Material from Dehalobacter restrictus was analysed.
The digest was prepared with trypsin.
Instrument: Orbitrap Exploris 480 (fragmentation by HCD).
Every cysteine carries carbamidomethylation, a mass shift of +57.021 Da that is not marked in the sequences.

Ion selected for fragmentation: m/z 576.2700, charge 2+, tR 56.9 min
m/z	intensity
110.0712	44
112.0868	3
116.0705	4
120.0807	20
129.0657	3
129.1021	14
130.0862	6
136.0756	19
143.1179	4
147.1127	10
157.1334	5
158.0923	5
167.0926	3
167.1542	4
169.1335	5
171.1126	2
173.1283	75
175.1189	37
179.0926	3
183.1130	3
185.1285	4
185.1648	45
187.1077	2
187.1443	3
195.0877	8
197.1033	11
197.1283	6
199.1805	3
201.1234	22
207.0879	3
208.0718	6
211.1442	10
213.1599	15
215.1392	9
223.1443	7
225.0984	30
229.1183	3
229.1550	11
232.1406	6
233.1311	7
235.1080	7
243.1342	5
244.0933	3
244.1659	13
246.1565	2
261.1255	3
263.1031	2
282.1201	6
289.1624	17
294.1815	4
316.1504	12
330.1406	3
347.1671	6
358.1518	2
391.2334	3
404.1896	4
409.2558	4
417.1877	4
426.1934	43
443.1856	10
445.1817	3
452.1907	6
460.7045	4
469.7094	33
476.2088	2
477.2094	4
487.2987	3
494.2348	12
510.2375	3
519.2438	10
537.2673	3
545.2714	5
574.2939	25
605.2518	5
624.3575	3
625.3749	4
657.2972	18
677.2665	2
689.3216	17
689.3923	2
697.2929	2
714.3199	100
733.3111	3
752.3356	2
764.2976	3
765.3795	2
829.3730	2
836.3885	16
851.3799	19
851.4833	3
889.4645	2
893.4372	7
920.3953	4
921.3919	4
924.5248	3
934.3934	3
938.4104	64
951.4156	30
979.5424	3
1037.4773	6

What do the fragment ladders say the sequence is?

The precursor ion (m/z 576.2700, charge 2+) has a neutral mass of 1150.525 Da.

Start at 19.018 (water plus a proton) and follow the y series from the C-terminus:
y1 175.1189: +156.1011 = R
y2 289.1624: +114.0435 = N
y3 404.1896: +115.0272 = D
y5 574.2939: +170.1043 = perhaps A + V, or G + L/I (order unknown)
y6 689.3216: +115.0277 = D
y7 836.3885: +147.0669 = F
y8 951.4156: +115.0271 = D
MH+ minus the last y ion: 200.12 = perhaps L/I + S, or T + V (order unknown)

Starting from a proton (1.007), the b series reads from the N-terminus:
b2 201.1234: +200.1161 = perhaps L/I + S, or T + V (order unknown)
b3 316.1504: +115.0270 = D

Sequence with mass gaps: {200.1161}DFD{170.1043}DNR.

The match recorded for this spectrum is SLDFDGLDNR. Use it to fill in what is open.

SL weighs 200.116, for the gap of 200.1161.
GL weighs 170.106, for the gap of 170.1043.
Its calculated mass is 1150.525 Da, and the precursor gives 1150.525.

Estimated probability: 99%
Marked peaks: 112.0868 [imm. R-NH3], 120.0807 [imm. F], 158.0923 [y1-NH3], 173.1283 [a2], 175.1189 [y1], 183.1130 [b2-H2O], 201.1234 [b2], 289.1624 [y2], 316.1504 [b3], 404.1896 [y3], 476.2088 [y8^2], 574.2939 [y5], 689.3216 [y6], 836.3885 [y7], 934.3934 [y8-NH3], 951.4156 [y8]